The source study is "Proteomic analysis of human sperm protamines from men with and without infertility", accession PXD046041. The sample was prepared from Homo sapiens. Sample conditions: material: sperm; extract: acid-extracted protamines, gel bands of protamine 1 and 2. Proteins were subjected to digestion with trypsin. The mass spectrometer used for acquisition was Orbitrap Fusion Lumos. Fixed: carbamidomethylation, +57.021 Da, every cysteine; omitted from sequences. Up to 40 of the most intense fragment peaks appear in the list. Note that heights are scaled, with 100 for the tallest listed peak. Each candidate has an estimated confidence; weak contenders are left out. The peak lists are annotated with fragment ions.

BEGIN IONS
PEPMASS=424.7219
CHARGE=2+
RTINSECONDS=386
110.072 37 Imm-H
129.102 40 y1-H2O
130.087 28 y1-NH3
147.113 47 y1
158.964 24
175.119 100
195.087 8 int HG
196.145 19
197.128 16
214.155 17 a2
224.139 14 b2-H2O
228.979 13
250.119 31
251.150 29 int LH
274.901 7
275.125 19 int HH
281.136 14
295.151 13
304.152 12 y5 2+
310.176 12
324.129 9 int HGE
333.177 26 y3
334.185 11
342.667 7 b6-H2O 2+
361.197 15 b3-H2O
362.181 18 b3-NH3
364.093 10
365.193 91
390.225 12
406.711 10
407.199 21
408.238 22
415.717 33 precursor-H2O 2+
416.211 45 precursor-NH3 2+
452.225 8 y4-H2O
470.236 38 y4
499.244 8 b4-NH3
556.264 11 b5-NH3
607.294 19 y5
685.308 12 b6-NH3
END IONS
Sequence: QLHHGEK (very high)
Formula: C36H57N13O11
Calculated mass: 847.4300 Da
Intensity explained: 54%
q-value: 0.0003
Source protein: Semenogelin-2 (SEMG2, Q02383)
Position in protein: 297-303
Precursor neutral mass: 847.429 Da